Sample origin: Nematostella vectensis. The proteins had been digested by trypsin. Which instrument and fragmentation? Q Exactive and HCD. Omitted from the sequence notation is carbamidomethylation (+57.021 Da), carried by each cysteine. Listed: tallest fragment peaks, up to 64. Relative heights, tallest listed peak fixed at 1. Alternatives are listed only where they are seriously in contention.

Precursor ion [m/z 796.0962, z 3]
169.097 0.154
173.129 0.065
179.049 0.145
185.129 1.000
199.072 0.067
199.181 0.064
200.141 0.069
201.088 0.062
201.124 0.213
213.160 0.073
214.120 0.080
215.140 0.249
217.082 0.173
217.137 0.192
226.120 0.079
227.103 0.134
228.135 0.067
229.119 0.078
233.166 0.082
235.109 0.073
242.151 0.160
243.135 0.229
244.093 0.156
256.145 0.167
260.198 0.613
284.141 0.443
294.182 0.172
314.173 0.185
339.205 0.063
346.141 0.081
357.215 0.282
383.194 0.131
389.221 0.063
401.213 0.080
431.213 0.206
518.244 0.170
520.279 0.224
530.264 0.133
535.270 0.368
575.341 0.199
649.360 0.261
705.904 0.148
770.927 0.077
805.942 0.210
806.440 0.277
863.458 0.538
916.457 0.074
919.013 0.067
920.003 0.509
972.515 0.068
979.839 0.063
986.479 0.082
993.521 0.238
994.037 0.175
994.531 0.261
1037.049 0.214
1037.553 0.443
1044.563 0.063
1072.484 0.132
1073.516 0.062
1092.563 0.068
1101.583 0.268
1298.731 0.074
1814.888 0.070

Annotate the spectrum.
260.198 [y2 +LK], 575.341 [y5 +LSD], 1044.563 [y10], 649.360 [y12++ +PR], 705.904 [y13++ +L], 805.942 [y15++ +AE], 863.458 [y16++ +D], 920.003 [y17++ +I], 993.521 [y18++ +F], 1037.049 [y19++ +S], 1101.583 [y20++ +E], 185.129 [b2 +AL], 314.173 [b3 +E], 357.215 [y3-H2O], 1092.563 [y20-H2O++], 383.194 [b4-H2O], 530.264 [b5-H2O], 173.129 [int(SL-CO)], 199.072 [int(ES-H2O)], 201.088 [int(AE)], 201.124 [int(SL)], 215.140 [int(LE-CO)], 217.082 [int(ES)], 229.119 [int(ID)], 235.109 [int(SF)], 243.135 [int(LE)], 806.440 [y15++ 13C], 1037.553 [y19++ 13C]

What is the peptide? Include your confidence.
ALESFIDAELPRPSLGDLSDLK
Assignment confidence: 99%

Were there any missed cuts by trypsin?
No missed sites.